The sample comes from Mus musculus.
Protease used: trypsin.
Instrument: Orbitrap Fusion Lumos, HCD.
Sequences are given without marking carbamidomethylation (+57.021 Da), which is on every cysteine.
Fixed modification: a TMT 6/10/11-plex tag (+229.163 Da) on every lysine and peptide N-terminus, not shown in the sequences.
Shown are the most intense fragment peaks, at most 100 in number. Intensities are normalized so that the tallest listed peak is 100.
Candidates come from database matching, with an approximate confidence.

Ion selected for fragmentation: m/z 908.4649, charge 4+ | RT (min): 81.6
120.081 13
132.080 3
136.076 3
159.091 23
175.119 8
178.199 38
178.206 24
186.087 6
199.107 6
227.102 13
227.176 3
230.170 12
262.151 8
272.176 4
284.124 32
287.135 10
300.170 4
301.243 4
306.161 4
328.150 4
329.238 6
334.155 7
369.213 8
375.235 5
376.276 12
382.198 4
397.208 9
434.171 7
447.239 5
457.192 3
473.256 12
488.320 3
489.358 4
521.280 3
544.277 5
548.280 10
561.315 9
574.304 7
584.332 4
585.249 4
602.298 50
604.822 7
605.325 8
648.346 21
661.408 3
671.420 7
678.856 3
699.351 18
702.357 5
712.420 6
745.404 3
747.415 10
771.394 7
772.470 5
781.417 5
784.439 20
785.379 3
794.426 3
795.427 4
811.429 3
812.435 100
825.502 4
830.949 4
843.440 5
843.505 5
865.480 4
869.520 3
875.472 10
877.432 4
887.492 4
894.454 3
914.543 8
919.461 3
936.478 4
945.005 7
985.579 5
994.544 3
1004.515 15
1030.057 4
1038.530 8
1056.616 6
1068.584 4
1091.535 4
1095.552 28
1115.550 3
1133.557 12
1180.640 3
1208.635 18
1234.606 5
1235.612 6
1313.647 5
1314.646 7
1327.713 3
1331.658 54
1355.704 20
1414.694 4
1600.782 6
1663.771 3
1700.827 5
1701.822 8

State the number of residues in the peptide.
30 residues long.

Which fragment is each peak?
y1 = 175.119; y2 = 262.151; y3 = 375.235; y4 = 561.315; y5 = 648.346; y6 = 747.415; y7 = 875.472; y8 = 1004.515; y9 = 1133.557; y10 = 1234.606; y11 = 1331.658; y14 = 1663.771; b3 = 473.256; b4 = 602.298; b5 = 699.351; b6 = 812.435; b8 = 1038.530; b9 = 1095.552; b10 = 1208.635; b11 = 1355.704; y9-H2O = 1115.550; y11-H2O = 1313.647; y12-CH4SO = 1414.694; y15-CH4SO = 1700.827; b6-H2O = 794.426; a4 = 574.304; a6 = 784.439; a10 = 1180.640; a11 = 1327.713; internal GQ = 186.087; internal PT = 199.107; internal EP = 227.102; internal LL = 227.176; internal WL-CO = 272.176; internal PEG = 284.124; internal TGQ = 287.135; internal WL = 300.170; internal FW-CO = 306.161; internal PTE = 328.150; internal FW = 334.155; internal LPEG = 397.208; internal TGQM(+15.99) = 434.171; internal LFW = 447.239; internal PTEE = 457.192; internal PEGLF = 544.277; internal PTEEQ = 585.249; immonium F = 120.081; immonium W = 159.091; intact tag = 230.170; y10 M+1 = 1235.612; y11-H2O M+1 = 1314.646; y15-CH4SO M+1 = 1701.822

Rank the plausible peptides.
{"GGEEPLPEGLFWLLVTGQM(+15.99)PTEEQVSWLSR": "99%"}

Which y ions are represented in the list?
y1, y2, y3, y4, y5, y6, y7, y8, y9, y10, y11 and y14.

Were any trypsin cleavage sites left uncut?
No site was missed.

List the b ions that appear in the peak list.
b3, b4, b5, b6, b8, b9, b10 and b11.